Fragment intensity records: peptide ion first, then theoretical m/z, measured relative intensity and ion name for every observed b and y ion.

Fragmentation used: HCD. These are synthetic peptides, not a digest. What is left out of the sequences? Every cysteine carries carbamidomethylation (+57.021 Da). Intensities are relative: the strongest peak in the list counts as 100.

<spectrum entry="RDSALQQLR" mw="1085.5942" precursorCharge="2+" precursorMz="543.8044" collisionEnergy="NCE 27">
<Mz>175.119 272.135 288.203 336.177 359.167 400.206 416.262 430.204 456.749 543.289 657.404 671.347 799.406 815.473 912.490 930.500</Mz>
<rel>37 22 2 6 3 7 1 5 3 100 2 12 13 20 18 13</rel>
<ann>"y1" "b2" "y2" "b6 2+" "b3" "b7 2+" "y3" "b4" "b8 2+" "b5" "y5" "b6" "b7" "y7" "b8" "y8"</ann>
</spectrum>

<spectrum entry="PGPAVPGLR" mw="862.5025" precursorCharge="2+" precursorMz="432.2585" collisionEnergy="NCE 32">
<Mz>155.081 175.119 221.642 252.134 271.176 288.203 323.171 345.224 355.221 383.732 422.240 442.277 541.346 576.314 612.383 709.436 766.457</Mz>
<rel>18 6 1 4 1 1 17 2 22 1 6 100 25 1 28 27 65</rel>
<ann>"b2" "y1" "y4 2+" "b3" "y5 2+" "y2" "b4" "y3" "y7 2+" "y8 2+" "b5" "y4" "y5" "b7" "y6" "y7" "y8"</ann>
</spectrum>

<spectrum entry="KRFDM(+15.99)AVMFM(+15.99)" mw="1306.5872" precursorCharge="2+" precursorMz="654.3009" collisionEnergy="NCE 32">
<Mz>166.053 285.203 313.122 383.189 432.723 444.162 498.244 543.231 547.299 571.778 694.334 765.371 864.440 995.480 1142.549</Mz>
<rel>100 2 79 5 17 14 6 2 13 3 3 12 38 50 15</rel>
<ann>"y1" "b2" "y2" "b6 2+" "b7 2+" "y3" "b8 2+" "y4" "b4" "b9 2+" "b5" "b6" "b7" "b8" "b9"</ann>
</spectrum>

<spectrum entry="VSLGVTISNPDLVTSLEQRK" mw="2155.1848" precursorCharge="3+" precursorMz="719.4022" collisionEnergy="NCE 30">
<Mz>147.113 187.108 216.140 300.192 303.214 357.213 380.719 431.272 456.282 537.319 557.329 560.315 594.833 643.359 673.399 700.381 743.897 760.431 800.439 850.963 861.479 900.497 929.007 960.547 985.549 1029.066 1073.631 1188.658 1285.711 1399.754 1486.786</Mz>
<rel>7 24 1 2 3 43 2 9 8 3 4 9 2 48 6 23 78 14 40 100 36 17 46 19 11 7 8 5 38 4 11</rel>
<ann>"y1" "b2" "y3 2+" "b3" "y2" "b4" "y6 2+" "y3" "b5" "y9 2+" "b6" "y4" "y10 2+" "y11 2+" "y5" "y12 2+" "y13 2+" "y6" "y14 2+" "y15 2+" "y7" "y16 2+" "y17 2+" "y8" "y18 2+" "y19 2+" "y9" "y10" "y11" "y12" "y13"</ann>
</spectrum>